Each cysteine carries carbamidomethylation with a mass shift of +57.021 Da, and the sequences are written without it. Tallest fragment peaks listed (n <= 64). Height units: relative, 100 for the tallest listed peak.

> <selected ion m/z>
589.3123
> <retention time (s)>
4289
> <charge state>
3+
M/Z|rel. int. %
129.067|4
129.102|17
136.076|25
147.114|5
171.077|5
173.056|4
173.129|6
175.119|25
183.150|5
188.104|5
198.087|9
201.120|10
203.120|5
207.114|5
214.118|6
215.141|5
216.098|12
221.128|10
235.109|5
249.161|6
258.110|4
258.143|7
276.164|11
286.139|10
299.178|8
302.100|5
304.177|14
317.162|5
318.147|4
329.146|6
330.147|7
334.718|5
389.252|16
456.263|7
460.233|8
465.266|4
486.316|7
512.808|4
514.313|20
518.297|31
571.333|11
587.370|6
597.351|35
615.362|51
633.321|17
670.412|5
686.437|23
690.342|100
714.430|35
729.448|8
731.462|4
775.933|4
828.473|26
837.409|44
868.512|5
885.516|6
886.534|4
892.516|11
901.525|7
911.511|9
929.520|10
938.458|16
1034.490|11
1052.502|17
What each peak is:
  173.056 int GD
  175.119 y1
  188.104 int NT-28
  198.087 int NT-18
  201.120 b3^2
  214.118 int VN
  215.141 int LT
  216.098 int NT
  276.164 y2
  299.178 b5-18^2
  302.100 int GDE
  304.177 b2
  317.162 y5^2
  389.252 y3
  456.263 b8-18^2
  465.266 b8^2
  486.316 a4
  514.313 b4
  518.297 y4
  587.370 a5
  597.351 b5-18
  615.362 b5
  633.321 y5
  686.437 a6
  690.342 y6
  714.430 b6
  828.473 b7
  837.409 y7
  901.525 a8
  911.511 b8-18
  929.520 b8
  938.458 y8
  1034.490 y9-18
  1052.502 y9
Interpretation: RFPLTVNTFGDELTR - 0.99
Calculated monoisotopic mass: 1764.9159 Da; Mass error: -0.5 ppm; Explained intensity: 74%; Bond coverage: 13 of 14; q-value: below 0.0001; Organism: Myxococcus xanthus; Neutral mass: 1764.915 Da; Order not fixed by the main ion series: R1-F2

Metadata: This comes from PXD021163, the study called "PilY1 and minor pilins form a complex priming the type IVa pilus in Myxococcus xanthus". The sample analysed here came from Myxococcus xanthus DK 1622. Protease used: trypsin. For these measurements the instrument was Q Exactive.